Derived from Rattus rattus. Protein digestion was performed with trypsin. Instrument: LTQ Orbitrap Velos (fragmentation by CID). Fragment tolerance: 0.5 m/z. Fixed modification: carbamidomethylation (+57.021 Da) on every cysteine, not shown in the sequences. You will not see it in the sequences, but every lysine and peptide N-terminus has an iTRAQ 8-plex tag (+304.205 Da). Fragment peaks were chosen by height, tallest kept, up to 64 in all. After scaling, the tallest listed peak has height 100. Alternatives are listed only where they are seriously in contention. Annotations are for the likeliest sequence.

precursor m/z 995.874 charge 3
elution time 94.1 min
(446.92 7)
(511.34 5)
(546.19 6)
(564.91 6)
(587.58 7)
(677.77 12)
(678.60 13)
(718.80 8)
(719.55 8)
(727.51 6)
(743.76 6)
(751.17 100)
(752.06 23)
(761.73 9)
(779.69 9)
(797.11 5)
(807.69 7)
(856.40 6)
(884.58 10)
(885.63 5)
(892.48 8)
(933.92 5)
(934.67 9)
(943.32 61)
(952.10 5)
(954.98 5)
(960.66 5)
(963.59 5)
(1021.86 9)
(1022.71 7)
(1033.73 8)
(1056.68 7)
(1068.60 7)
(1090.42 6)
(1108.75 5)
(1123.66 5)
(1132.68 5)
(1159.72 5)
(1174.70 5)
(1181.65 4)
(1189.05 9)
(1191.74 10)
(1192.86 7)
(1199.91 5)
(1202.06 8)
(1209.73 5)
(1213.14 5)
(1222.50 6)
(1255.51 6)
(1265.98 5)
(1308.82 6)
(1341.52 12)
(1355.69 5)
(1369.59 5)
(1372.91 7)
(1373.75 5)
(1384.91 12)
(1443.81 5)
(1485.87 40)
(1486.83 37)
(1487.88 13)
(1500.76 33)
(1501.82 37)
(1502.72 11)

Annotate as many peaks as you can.
751.17 y10(2+)
943.32 y5
1485.87 b10
1501.82 y10 isotope
1486.83 b10 isotope
1500.76 y10
1191.74 b8-18
1021.86 b6 or b15(2+)
779.69 b4
892.48 b5
807.69 y11(2+)
1192.86 b8-18 isotope
1372.91 b9
856.40 y4
727.51 y3
1373.75 b9 isotope
1209.73 b8
1108.75 b7

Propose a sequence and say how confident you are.
ILTFLESTYIPPSYISEM[+15.9949]EK [near certain]

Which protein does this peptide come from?
Nuclear pore membrane glycoprotein 210 (Nup210, P11654, Rattus norvegicus), residues 179 to 198.

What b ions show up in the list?
b4, b5, b7, b8, b9 and b10.

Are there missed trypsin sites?
None.

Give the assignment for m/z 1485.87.
The signal at m/z 1485.87 is annotated b10: the first 10 residues (ILTFLESTYI), charge 1+.